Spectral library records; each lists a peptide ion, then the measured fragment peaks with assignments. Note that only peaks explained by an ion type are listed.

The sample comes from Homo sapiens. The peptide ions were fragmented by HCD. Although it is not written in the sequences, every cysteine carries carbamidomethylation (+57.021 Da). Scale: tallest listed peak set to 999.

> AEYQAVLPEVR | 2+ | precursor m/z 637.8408
136.076 677 imm(Y)
158.092 23 y(1)-NH3
171.113 23 int AV
173.092 150 a(2)
175.119 170 y(1)
199.108 26 int PE-CO
200.103 44 int QA
201.087 291 b(2)
227.103 86 int PE
257.161 46 y(2)-NH3
274.187 618 y(2)
292.129 428 int YQ
299.171 42 int QAV
326.171 64 int PEV
346.139 42 b(3)-H2O
363.166 145 int YQA
364.148 81 b(3)
403.229 21 y(3)
447.263 64 y(8)-H2O^2+
474.199 61 b(4)-H2O
483.257 182 y(4)-NH3
492.208 39 b(4)
500.283 759 y(4)
545.234 20 b(5)-H2O
546.221 24 b(5)-NH3
563.246 59 b(5)
595.360 23 y(5)-H2O
596.344 39 y(5)-NH3
613.367 643 y(5)
662.315 23 b(6)
712.436 711 y(6)
783.473 999 y(7)
893.523 26 y(8)-H2O
894.506 147 y(8)-NH3
911.531 205 y(8)
1074.595 92 y(9)
ID confidence: very high, 99%

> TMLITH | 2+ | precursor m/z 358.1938
110.072 61 imm(H)
156.077 386 y(1)
199.181 20 int LI-CO
205.101 838 a(2)
215.085 19 b(2)-H2O
217.138 27 int ML-CO
227.176 27 int LI
233.096 320 b(2)
239.114 110 y(2)-H2O
242.150 20 y(4)^2+
245.134 15 int ML
257.125 545 y(2)
307.671 48 y(5)^2+
328.224 18 int LIT
346.180 36 b(3)
349.188 16 p-H2O^2+
352.199 15 y(3)-H2O
370.209 221 y(3)
465.283 56 y(4)-H2O
483.294 999 y(4)
614.335 130 y(5)
ID confidence: very high, 99%

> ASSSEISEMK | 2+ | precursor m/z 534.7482
129.103 167 y(1)-H2O
131.082 693 a(2)
147.113 153 y(1)
159.077 493 b(2)
228.098 194 b(3)-H2O
278.154 555 y(2)
446.712 129 y(8)-H2O^2+
494.230 703 y(4)
607.312 778 y(5)
736.355 661 y(6)
823.386 753 y(7)
910.420 999 y(8)
997.455 164 y(9)
ID confidence: very high, 99%

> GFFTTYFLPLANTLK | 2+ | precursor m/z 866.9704
177.102 78 a(2)
205.096 61 b(2)
211.143 37 int LP
249.124 44 int FT
352.164 90 b(3)
361.245 47 y(3)
396.225 50 int PLAN
435.202 63 b(4)-H2O
475.281 54 y(4)
536.251 69 b(5)-H2O
546.324 97 y(5)
756.460 999 y(7)
869.544 333 y(8)
1016.615 499 y(9)
1179.668 327 y(10)
1280.706 200 y(11)
ID confidence: very high, 99%

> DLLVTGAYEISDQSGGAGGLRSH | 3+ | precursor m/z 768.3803
101.072 62 imm(Q)
110.072 168 imm(H)
136.076 240 imm(Y)
156.077 72 y(1)
185.165 147 int LV-CO
201.124 689 a(2)
213.160 79 int LV
229.119 999 b(2)
293.114 87 int YE
342.203 600 b(3)
399.205 96 y(3)
441.272 115 b(4)
626.336 133 y(6)
671.330 101 y(14)^2+
735.847 123 y(15)^2+
754.393 68 y(8)
793.408 77 y(9)-H2O
811.421 146 y(9)
817.383 126 y(16)^2+
881.416 276 y(18)^2+
898.452 198 y(10)
923.430 66 y(19)-NH3^2+
931.938 508 y(19)^2+
972.479 60 y(20)-H2O^2+
981.473 235 y(20)^2+
1009.487 65 y(11)-NH3
1026.505 174 y(11)
1038.016 116 y(21)^2+
1141.540 107 y(12)
1144.574 68 b(11)-H2O
1228.565 324 y(13)
1341.655 131 y(14)
1470.678 76 y(15)
ID confidence: very high, 99%